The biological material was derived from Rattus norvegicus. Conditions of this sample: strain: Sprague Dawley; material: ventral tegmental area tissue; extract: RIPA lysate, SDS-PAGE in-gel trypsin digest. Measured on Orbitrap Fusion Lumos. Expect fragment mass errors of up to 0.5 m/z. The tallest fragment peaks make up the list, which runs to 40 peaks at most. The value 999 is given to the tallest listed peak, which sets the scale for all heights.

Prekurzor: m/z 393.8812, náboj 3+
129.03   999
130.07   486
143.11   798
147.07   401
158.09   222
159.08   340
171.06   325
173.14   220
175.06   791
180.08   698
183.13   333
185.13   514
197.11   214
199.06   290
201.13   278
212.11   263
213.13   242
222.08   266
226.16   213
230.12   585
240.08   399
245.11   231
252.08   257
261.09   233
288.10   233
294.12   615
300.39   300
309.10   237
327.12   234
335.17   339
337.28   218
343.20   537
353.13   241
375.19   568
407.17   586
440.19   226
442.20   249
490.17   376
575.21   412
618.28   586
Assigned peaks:
147.07	y1 +K
294.12	y2 +M[+15.9949]
407.17	y3 +L
129.03	y1-H2O
440.19	b4-H2O
230.12	a2
343.20	a3
Suggested sequence: EKLSESVLM[+15.9949]K
Confidence in the match: firm, 99%
Precursor mass error: +0.1 ppm
Share of listed intensity explained: 25%
Neutral mass: 1178.622 Da